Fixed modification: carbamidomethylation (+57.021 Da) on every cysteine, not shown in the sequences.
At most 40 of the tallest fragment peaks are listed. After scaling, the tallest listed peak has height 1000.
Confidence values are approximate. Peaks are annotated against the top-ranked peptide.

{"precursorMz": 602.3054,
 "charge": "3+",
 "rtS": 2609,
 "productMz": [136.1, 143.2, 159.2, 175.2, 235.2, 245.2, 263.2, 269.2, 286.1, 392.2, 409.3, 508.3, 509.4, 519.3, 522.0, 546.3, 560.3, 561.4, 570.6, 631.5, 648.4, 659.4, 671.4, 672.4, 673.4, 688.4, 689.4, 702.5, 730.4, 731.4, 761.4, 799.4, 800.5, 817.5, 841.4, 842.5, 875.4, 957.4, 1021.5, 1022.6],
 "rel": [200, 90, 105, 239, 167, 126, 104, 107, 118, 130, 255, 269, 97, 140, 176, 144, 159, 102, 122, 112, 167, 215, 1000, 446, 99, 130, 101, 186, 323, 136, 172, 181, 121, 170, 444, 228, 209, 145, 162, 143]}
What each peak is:
175.2 → y1
508.3 → y4
671.4 → y5
841.4 → y7
286.1 → b2
546.3 → b4
659.4 → b5
730.4 → b6
817.5 → b7
1021.5 → b9
392.2 → y3-NH3
269.2 → b2-NH3
799.4 → b7-H2O
702.5 → a6
409.3 → y3 or b7++
136.1 → imm Y
509.4 → y4 M+1
672.4 → y5 M+1
731.4 → b6 M+1
800.5 → b7-H2O M+1
842.5 → y7 M+1
Top candidate: ERPYLASM[Oxidation]GIYVFSR (secure)
PTMs: oxidation on M8
Monoisotopic mass: 1803.8978 Da
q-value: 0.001
Order not shown by the fragments: E1-R2, P3-Y4, V12-S14

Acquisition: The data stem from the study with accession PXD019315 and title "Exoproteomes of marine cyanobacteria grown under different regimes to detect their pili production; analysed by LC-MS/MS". Sample source (organism): Synechococcus sp. The study asks whether a type IV pilus helps marine picocyanobacteria stay suspended in the water column. Exoproteomes and cellular proteomes of wild-type Synechococcus sp. WH7803 were compared with a pili deletion mutant grown in ASW medium under optimal conditions. Culture supernatants filtered (0.22 µm) and TCA-precipitated; cell pellets in LDS buffer; short SDS-PAGE, in-gel trypsin digestion; nanoLC (Ultimate 3000) Orbitrap Fusion MS/MS; MaxQuant LFQ. Sample conditions: strain: WH7803; genotype: wild type; medium: ASW medium. Cleavage enzyme: trypsin. How were the spectra acquired? On Orbitrap Fusion, using HCD. MS2 resolution: low (0.5 m/z tolerance).